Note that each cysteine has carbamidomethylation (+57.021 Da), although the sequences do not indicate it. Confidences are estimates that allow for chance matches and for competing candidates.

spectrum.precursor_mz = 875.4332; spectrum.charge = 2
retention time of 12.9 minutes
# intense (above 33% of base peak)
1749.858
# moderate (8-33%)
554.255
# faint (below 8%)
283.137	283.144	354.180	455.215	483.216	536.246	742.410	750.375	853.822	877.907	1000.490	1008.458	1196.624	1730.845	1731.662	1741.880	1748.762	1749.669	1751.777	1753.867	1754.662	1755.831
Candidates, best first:
- GPQAEAPVEEGPQLAEK 90%
Chemical formula: C75H120N20O28
Matched intensity: 79%
Backbone bonds with an ion: 6 of 16
Measured neutral mass: 1748.852 Da
Order not shown by the fragments: G1-Q3, P7-V8, G11-K17
Identified fragments:
  283.137 b3
  354.180 b4
  455.215 PVEE internal
  483.216 b5
  536.246 b6-H2O
  554.255 b6
  742.410 y7
  750.375 b8
  1000.490 y9
  1008.458 b10
  1196.624 y11
  1749.858 precursor

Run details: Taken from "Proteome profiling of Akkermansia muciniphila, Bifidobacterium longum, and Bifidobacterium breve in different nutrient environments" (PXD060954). The sample comes from Akkermansia muciniphila ATCC BAA-835. Recorded for this sample: strain: ATCC BAA-835; treatment: monoculture; medium: BHI base medium; material: cell pellet; time: 24 h. Enzyme: trypsin. Instrument of acquisition: timsTOF Pro.